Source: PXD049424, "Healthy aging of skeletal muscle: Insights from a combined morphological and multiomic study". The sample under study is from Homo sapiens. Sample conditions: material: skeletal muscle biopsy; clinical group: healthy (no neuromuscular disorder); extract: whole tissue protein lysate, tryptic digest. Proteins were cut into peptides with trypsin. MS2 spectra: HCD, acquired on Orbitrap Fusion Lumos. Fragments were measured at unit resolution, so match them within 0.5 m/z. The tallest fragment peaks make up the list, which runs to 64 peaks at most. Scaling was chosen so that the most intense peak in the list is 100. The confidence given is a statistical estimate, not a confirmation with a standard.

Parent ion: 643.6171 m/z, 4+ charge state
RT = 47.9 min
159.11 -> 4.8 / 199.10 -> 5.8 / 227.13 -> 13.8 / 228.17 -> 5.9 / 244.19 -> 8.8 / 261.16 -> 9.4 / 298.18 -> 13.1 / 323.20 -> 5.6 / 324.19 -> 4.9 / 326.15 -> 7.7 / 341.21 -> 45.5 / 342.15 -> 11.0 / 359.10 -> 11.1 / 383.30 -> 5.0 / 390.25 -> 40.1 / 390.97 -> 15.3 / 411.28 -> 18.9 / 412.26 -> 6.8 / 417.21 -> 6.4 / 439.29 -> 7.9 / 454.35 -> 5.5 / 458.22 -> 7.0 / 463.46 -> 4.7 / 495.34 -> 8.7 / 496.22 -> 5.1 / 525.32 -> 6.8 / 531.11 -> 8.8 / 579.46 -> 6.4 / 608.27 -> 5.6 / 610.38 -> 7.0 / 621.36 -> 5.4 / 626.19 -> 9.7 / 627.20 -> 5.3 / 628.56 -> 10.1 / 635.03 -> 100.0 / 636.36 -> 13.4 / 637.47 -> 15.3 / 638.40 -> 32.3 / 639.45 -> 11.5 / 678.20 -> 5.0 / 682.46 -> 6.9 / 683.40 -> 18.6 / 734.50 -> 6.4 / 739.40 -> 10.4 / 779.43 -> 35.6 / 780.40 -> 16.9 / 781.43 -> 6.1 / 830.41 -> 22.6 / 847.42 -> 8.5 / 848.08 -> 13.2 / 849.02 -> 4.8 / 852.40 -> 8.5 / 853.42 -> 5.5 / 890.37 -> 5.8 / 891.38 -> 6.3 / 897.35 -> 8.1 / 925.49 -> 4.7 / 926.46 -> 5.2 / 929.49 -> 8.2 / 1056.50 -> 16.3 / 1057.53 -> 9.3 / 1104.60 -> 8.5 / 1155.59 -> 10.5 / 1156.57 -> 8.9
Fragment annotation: y2 = 244.19, y3 = 341.21, y6 = 682.46, y7 = 779.43, y7++ = 390.25, y10 = 1104.60, y19+++ = 683.40, b5 = 525.32, b6 = 638.40, b12++ = 637.47, b14++ = 734.50, b16++ = 847.42, b17++ = 897.35, y2-NH3 = 227.13, y3-H2O = 323.20, b6-NH3 = 621.36, b12-H2O++ = 628.56, b22-H2O++ = 1155.59, a6 = 610.38, b6 isotope = 639.45, y7 isotope = 780.40
Hits:
1) KVPEAIPPKPESPPPEVPEVLPPK | confident, 99%
Modified residues: none; Elemental formula: C121H195N27O34; Error: +1.3 ppm; Intensity explained: 41%; Bond coverage: 9 of 23; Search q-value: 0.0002; Source protein: Isoform 12 of Titin (TTN, Q8WZ42-12); Measured neutral mass: 2570.439 Da; Order taken from the database: K1-A5, P7-S12, P15-E16, E19-L21, P23-K24